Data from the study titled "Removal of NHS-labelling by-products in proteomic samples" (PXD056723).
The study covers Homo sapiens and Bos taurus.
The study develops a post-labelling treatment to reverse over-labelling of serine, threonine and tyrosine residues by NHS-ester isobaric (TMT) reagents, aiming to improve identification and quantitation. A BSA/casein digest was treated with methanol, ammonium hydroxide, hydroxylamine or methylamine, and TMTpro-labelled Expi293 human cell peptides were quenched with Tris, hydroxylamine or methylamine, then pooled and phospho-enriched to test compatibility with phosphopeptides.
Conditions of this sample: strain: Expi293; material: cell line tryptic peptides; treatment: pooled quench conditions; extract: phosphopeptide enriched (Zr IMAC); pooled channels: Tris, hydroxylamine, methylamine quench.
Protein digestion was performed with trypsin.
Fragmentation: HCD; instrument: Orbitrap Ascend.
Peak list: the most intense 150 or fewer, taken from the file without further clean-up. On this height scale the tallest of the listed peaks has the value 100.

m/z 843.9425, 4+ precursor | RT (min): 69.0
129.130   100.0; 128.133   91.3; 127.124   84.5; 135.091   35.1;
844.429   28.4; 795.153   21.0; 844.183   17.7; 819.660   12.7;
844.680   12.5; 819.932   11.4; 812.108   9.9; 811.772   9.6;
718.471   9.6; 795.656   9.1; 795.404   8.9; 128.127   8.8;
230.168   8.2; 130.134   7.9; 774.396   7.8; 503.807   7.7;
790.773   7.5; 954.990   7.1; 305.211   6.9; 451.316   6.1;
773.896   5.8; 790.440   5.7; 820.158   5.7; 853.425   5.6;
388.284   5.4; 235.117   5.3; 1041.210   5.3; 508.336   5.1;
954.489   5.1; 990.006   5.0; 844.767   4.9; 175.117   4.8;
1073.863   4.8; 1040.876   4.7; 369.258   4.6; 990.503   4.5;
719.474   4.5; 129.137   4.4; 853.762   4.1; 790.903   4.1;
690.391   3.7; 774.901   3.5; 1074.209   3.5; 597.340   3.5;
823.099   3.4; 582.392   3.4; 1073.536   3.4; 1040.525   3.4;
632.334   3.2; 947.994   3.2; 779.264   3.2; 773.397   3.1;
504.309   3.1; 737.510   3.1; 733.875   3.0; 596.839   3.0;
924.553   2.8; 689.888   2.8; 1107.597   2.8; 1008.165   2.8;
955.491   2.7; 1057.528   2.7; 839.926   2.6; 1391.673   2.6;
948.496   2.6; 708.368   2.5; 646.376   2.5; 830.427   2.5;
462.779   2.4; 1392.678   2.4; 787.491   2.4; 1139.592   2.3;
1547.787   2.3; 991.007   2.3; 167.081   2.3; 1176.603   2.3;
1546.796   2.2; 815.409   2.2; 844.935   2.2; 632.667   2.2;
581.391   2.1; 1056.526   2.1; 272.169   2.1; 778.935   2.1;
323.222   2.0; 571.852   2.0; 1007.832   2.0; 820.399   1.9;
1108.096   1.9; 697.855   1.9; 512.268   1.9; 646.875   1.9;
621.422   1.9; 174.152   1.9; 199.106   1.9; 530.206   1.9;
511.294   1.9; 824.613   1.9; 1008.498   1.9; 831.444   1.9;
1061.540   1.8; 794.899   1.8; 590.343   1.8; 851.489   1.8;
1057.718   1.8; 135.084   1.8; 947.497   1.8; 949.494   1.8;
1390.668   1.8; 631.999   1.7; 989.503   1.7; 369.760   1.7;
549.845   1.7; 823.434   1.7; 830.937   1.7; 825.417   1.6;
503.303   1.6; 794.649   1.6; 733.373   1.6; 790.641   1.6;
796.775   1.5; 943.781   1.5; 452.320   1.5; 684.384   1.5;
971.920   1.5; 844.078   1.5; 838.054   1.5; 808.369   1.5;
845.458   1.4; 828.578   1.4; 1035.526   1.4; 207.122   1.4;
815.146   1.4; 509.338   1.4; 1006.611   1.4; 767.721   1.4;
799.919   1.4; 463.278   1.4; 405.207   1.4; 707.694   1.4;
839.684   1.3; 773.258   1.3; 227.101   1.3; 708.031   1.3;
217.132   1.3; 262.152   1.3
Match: [+304.2071]-K[+304.2071]PGDGEVSPSTEDAPFQHS[+79.9663]PLGK[+304.2071]
Chance of being right: 90%
PTMs: a TMTpro tag on the N-terminus, a TMTpro tag on K1, phosphorylation on S19 and a TMTpro tag on K23; Molecular formula: C127[13C]21H234N31[15N]6O49P; Calculated monoisotopic mass: 3371.7220 Da; Precursor error: +5.6 ppm; Share of listed intensity explained: 49%; Protein: Germinal-center associated nuclear protein (MCM3AP, O60318); Taxon: Homo sapiens; Measured neutral mass: 3371.741 Da
What each peak is: 127.124 -> reporter; 128.127 -> reporter; 128.133 -> reporter; 129.130 -> reporter; 129.137 -> reporter; 130.134 -> reporter; 305.211 -> intact tag; 369.258 -> b1++; 369.760 -> b1++ 13C; 451.316 -> y1; 452.320 -> y1 13C; 462.779 -> y6-H3PO4++; 463.278 -> y6-H3PO4++ 13C; 503.807 -> b4++; 504.309 -> b4++ 13C; 508.336 -> y2; 509.338 -> y2 13C; 530.206 -> internal-PSTED; 596.839 -> b6++; 597.340 -> b6++ 13C; 621.422 -> y3; 646.376 -> b7++; 646.875 -> b7++ 13C; 684.384 -> y10-H3PO4++; 689.888 -> b8++; 690.391 -> b8++ 13C; 697.855 -> y9++; 718.471 -> y4; 719.474 -> y4 13C; 733.373 -> y10++; 737.510 -> b1; 787.491 -> y5-H3PO4; 924.553 -> y6-H3PO4; 954.489 -> b13++; 954.990 -> b13++ 13C; 955.491 -> b13++ 13C2; 990.006 -> b14++; 990.503 -> b14++ 13C; 991.007 -> b14++ 13C2; 1006.611 -> b4